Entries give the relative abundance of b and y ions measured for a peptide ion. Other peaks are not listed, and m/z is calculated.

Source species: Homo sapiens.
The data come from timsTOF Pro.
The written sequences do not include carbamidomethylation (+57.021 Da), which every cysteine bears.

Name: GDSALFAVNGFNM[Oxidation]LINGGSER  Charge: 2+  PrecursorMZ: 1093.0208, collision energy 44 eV
304.16 352 y2
331.12 326 b4
391.19 204 y3
444.21 460 b5
448.22 291 y4
505.24 300 y5
591.28 421 b6
619.28 999 y6
662.31 586 b7
732.36 209 y7
761.38 652 b8
845.45 348 y8
875.43 274 b9
932.45 226 b10
992.48 109 y9
1079.52 239 b11
1106.53 317 y10
1193.56 152 b12
1253.59 104 y11
1310.62 152 y12
1340.59 195 b13
1424.66 48 y13
1523.73 195 y14
1594.76 221 y15

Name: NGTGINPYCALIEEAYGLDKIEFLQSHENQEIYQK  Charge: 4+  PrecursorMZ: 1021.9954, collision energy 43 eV
330.14 862 b4
438.23 479 y3
443.22 780 b5
551.32 616 y4
557.27 862 b6
594.79 931 y9^2+
680.36 835 y5
758.87 479 y12^2+
808.42 657 y6
817.38 766 b8
832.41 712 y13^2+
922.46 438 y7
953.47 753 y15^2+
1017.52 985 y16^2+
1075.03 999 y17^2+
1090.52 315 b20^2+
1131.57 671 y18^2+
1160.08 780 y19^2+
1277.13 643 y21^2+

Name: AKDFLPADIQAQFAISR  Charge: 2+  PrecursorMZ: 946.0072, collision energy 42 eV
315.17 275 b3
446.27 348 y4
462.23 241 b4
575.32 999 b5
593.34 198 y5
672.37 53 b6
721.40 376 y6
743.41 314 b7
792.44 82 y7
858.44 251 b8
920.49 135 y8
971.52 48 b9
1033.58 319 y9
1148.61 246 y10
1170.62 169 b11
1219.64 48 y11
1298.67 135 b12
1316.70 217 y12
1691.88 48 y15

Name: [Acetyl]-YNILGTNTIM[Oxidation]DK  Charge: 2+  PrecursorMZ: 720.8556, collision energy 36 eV
262.14 209 y2
320.12 999 b2
409.18 171 y3
433.21 247 b3
522.26 235 y4
546.29 91 b4
603.31 42 b5
623.31 209 y5
737.35 114 y6
838.40 91 y7
895.42 425 y8
1008.50 224 y9
1121.59 160 y10
1235.63 38 y11

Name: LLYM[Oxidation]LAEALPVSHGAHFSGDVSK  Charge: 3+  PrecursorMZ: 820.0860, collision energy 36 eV
227.18 295 b2
390.24 999 b3
438.71 511 y8^2+
505.26 250 y5
537.27 511 b4
571.27 590 y11^2+
650.36 465 b5
712.85 738 y14^2+
727.89 908 b13^2+
739.36 465 y7
769.39 681 y15^2+
804.91 806 y16^2+
850.44 488 b7
869.43 693 y17^2+
876.42 431 y8
904.95 908 y18^2+
961.49 897 y19^2+
1034.56 125 b9
1035.01 522 y20^2+
1116.54 601 y21^2+
1424.69 307 y14

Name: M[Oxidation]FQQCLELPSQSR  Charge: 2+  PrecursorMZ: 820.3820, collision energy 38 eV
262.15 158 y2
295.11 98 b2
390.21 109 y3
423.17 140 b3
477.24 132 y4
551.23 177 b4
574.29 999 y5
687.38 458 y6
711.26 94 b5
816.42 145 y7
824.34 55 b6
929.51 177 y8
953.39 153 b7
1066.47 98 b8
1089.54 106 y9
1217.59 58 y10
1345.65 72 y11
1492.72 89 y12

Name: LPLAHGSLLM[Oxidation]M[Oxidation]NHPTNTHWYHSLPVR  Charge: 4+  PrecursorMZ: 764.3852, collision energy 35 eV
371.24 463 y3
395.27 536 b4
436.24 134 y7^2+
484.32 731 y4
529.28 844 y8^2+
532.32 268 b5
571.36 711 y5
589.35 103 b6
597.81 773 y9^2+
708.42 463 y6
789.46 433 b8
804.41 999 y13^2+
823.41 741 b15^2+
871.48 598 y7
872.94 463 y14^2+
902.55 247 b9
930.96 474 b17^2+
999.49 587 b18^2+
1057.56 103 y8
1076.99 762 y17^2+
1190.08 453 y19^2+
1295.66 360 y10

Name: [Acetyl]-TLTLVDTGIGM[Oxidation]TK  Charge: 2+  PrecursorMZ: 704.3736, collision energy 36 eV
248.16 466 y2
257.15 661 b2
358.20 412 b3
395.20 344 y3
452.22 432 y4
471.28 317 b4
565.30 851 y5
570.35 459 b5
622.32 149 y6
723.37 310 y7
838.40 452 y8
937.47 999 y9
1050.55 432 y10
1151.60 175 y11

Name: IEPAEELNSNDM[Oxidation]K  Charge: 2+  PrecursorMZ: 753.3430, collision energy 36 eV
243.13 839 b2
610.25 444 y5
724.29 481 y6
966.42 345 y8
1166.50 999 y10
1263.55 567 y11

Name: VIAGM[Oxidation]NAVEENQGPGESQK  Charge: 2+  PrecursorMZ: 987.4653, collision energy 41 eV
284.20 419 b3
341.22 725 b4
362.20 677 y3
488.25 644 b5
491.25 177 y4
548.27 403 y5
602.30 822 b6
645.32 919 y6
673.33 919 b7
702.34 870 y7
772.40 999 b8
830.40 226 y8
901.44 419 b9
944.44 709 y9
1030.49 483 b10
1073.49 919 y10
1144.53 403 b11
1202.53 451 y11
1272.59 177 b12
1486.68 999 y14
1612.73 161 b16

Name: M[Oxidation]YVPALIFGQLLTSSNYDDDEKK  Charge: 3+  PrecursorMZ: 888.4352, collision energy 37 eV
311.11 537 b2
404.25 196 y3
410.17 999 b3
507.23 112 b4
519.28 187 y4
578.26 107 b5
634.30 271 y5
691.35 117 b6
707.82 369 y12^2+
749.33 257 y6
804.43 177 b7
856.90 163 y15^2+
912.39 303 y7
930.44 360 y16^2+
951.50 219 b8
986.98 294 y17^2+
1026.44 103 y8
1043.52 285 y18^2+
1127.57 570 y20^2+
1136.58 205 b10
1177.10 313 y21^2+
1200.50 364 y10
1249.66 51 b11
1258.63 196 y22^2+
1301.55 51 y11
1414.63 224 y12

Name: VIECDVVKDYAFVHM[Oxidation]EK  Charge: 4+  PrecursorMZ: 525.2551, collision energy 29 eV
423.19 444 y3
439.22 934 y7^2+
560.25 453 y4
578.26 953 y9^2+
617.26 361 b5
659.32 777 y5
798.89 444 y13^2+
806.39 259 y6
815.40 509 b7
838.41 389 b14^2+
877.42 509 y7
878.91 453 y14^2+
911.93 768 b15^2+
943.43 999 y15^2+
1040.49 740 y8

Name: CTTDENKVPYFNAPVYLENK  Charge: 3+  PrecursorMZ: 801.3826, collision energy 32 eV
261.16 623 y2
262.09 464 b2
363.13 376 b3
390.20 480 y3
431.74 831 y7^2+
467.26 384 y8^2+
474.71 871 b8^2+
478.16 384 b4
503.28 400 y4
523.23 336 b9^2+
524.28 559 y9^2+
604.77 216 b10^2+
607.20 647 b5
666.35 895 y5
678.30 376 b11^2+
721.25 456 b6
727.87 999 y12^2+
735.32 567 b12^2+
765.41 416 y6
770.84 959 b13^2+
777.40 799 y13^2+
841.45 400 y14^2+
849.34 240 b7
862.47 999 y7
868.90 232 b15^2+
898.47 368 y15^2+
933.50 368 y8
948.41 695 b8
950.43 96 b16^2+
962.99 464 y16^2+
1006.97 336 b17^2+
1020.51 464 y17^2+
1047.55 240 y9
1071.03 791 y18^2+
1121.55 360 y19^2+
1194.62 208 y10
1208.53 264 b10
1355.59 176 b11
1357.68 96 y11
1454.73 536 y12